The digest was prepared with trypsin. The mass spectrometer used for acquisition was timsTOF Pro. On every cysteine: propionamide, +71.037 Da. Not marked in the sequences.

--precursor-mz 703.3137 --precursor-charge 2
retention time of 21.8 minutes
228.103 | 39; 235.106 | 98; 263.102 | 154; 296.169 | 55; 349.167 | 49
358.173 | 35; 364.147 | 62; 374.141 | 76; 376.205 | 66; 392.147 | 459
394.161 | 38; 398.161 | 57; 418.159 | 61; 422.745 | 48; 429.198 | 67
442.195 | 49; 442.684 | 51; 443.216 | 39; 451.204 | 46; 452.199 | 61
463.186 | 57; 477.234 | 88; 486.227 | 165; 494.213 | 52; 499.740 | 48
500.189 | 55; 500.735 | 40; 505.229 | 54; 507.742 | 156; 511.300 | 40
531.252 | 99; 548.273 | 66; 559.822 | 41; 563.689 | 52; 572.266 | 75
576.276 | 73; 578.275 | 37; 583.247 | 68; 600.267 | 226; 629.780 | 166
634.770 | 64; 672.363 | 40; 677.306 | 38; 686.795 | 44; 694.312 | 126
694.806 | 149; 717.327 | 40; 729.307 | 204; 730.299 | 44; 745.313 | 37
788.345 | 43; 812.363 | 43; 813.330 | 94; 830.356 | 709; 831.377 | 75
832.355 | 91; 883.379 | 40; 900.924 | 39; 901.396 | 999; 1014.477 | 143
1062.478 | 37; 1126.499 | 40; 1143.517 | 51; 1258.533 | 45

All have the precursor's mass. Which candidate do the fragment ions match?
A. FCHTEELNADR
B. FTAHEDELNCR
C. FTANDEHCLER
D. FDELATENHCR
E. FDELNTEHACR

The answer is FDELATENHCR, option D. b and y ion matches: 2 for A, 3 for B, 3 for C, 18 for D and 12 for E.

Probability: 0.99
Peak labels: 235.106 (a2), 263.102 (b2), 349.167 (y2), 364.147 (a3), 374.141 (b3-H2O), 392.147 (b3), 429.198 (int DELA), 442.195 (y7-H2O^2+), 442.684 (y7-NH3^2+), 451.204 (y7^2+), 477.234 (a4), 486.227 (y3), 505.229 (b4), 507.742 (y8^2+), 548.273 (a5), 572.266 (y9^2+), 576.276 (b5), 583.247 (y4-NH3), 600.267 (y4), 629.780 (y10^2+), 677.306 (b6), 694.312 (parent-H2O^2+), 694.806 (parent-NH3^2+), 729.307 (y5), 788.345 (b7-H2O), 813.330 (y6-NH3), 830.356 (y6), 883.379 (y7-H2O), 901.396 (y7), 1014.477 (y8), 1126.499 (y9-NH3), 1143.517 (y9), 1258.533 (y10)